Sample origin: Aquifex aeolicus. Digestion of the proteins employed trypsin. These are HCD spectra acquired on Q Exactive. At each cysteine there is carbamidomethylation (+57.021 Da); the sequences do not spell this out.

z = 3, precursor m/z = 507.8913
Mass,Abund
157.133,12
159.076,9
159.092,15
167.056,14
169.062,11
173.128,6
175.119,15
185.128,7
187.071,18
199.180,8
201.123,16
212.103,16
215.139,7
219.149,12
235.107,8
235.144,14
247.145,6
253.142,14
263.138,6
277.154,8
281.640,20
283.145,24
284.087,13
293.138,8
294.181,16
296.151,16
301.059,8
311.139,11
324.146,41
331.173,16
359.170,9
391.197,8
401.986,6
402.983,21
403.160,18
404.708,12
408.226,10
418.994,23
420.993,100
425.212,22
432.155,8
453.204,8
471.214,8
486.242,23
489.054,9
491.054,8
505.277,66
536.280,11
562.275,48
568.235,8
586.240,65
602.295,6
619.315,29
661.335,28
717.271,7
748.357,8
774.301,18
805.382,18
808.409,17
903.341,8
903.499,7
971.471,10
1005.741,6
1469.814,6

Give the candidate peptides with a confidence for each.
HWFDMGENPNFK, 99%

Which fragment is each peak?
{"159.092": "immonium W", "253.142": "y4++", "277.154": "y2-NH3", "294.181": "y2", "296.151": "a2", "324.146": "b2", "359.170": "int(PNF)", "391.197": "y3-NH3", "408.226": "y3", "432.155": "int(MGEN)", "453.204": "b3-H2O", "471.214": "b3", "505.277": "y4", "568.235": "b4-H2O", "586.240": "b4", "602.295": "y5-NH3", "619.315": "y5", "748.357": "y6", "774.301": "b6", "805.382": "y7", "903.341": "b7"}
Apparently also in the isolation window: EGDFVYFVHSYR, 3+, precursor 506.91. Ions: y1 175.119, b2 187.071, y3 425.212, y4 562.275, y6 808.409, y7 971.471